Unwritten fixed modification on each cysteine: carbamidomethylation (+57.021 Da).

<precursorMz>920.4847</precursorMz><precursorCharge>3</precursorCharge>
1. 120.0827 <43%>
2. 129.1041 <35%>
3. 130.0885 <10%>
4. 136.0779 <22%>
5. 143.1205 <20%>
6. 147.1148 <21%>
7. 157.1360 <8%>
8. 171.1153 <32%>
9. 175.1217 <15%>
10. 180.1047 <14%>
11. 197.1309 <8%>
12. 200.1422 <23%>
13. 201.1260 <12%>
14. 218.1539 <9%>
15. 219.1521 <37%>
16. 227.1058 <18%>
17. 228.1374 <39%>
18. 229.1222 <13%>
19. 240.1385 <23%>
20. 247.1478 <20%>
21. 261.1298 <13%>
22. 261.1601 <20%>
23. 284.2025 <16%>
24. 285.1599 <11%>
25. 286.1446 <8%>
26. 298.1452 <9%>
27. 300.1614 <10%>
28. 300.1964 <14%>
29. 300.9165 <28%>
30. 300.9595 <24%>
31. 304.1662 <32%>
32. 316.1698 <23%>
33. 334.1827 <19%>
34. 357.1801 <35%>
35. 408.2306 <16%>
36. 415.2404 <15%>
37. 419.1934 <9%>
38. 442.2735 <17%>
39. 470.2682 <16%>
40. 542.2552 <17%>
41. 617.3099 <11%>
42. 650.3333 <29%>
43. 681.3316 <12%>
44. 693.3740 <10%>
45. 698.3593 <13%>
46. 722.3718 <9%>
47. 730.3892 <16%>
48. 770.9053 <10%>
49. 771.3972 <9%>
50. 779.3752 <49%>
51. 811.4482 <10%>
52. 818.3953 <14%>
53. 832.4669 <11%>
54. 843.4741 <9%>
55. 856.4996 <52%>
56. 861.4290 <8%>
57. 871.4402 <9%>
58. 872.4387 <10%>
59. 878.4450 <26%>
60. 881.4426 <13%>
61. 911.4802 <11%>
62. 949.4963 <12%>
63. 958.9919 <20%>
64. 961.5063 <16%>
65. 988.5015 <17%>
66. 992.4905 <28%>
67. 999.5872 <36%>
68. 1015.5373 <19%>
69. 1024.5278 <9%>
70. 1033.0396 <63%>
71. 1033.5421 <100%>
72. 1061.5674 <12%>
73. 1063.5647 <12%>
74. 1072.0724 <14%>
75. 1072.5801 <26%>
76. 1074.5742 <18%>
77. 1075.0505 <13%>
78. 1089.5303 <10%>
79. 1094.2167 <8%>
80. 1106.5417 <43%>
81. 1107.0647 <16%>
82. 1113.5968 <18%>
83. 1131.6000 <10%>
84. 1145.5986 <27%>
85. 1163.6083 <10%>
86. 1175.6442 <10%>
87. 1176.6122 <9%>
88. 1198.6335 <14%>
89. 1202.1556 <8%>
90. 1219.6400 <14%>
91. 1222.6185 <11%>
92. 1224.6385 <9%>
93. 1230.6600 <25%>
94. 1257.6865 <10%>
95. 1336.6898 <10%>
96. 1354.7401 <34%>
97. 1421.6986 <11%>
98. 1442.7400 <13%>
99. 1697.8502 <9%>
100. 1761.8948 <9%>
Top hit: ADLGLM(+15.99)LLRPELSDLNNVENQFNK (0.99)
Elemental formula: C119H195N33O40S; Calculated monoisotopic mass: 2758.3960 Da; Share of listed intensity explained: 40%; Bond coverage: 17 of 23; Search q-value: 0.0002; Neutral mass: 2758.432 Da; Residues the ladder does not order: A1-L3, P10-L12, S13-D14, N20-Q21
Identified fragments:
imm. F 120.08
y1-H2O 129.10
y1-NH3 130.09
y1 147.11
y2 261.16
int LGL 284.20
int DLG 286.14
b3 300.16
b4 357.18
y3 408.23
a5 442.27
b5 470.27
int PELSD 542.26
b6 617.31
y5 650.33
b7 730.39
b14++ 770.91
y6 779.38
b8 843.47
y7-NH3 861.43
y15-NH3++ 872.44
y7 878.45
y16++ 958.99
y8 992.49
b9 999.59
y17++ 1015.54
y18-NH3++ 1063.56
y18++ 1072.07
y18++ 13C 1072.58
y9-NH3 1089.53
y9 1106.54
y19-CH4SO++ 1113.60
y19++ 1145.60
b21++ 1176.61
y20++ 1202.16
y10 1219.64
y21++ 1230.66
y12 1421.70

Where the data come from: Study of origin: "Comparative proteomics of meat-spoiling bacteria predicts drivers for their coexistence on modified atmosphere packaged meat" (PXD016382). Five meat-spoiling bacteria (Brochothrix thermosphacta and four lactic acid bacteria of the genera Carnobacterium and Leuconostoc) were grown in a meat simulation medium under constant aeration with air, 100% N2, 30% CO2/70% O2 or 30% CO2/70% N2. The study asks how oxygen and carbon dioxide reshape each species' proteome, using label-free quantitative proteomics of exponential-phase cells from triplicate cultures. Experimental condition: material: bacterial cells; medium: meat simulation medium; time: exponential growth phase. Digestion protease: trypsin. Instrument: Q Exactive HF-X; fragmentation: HCD.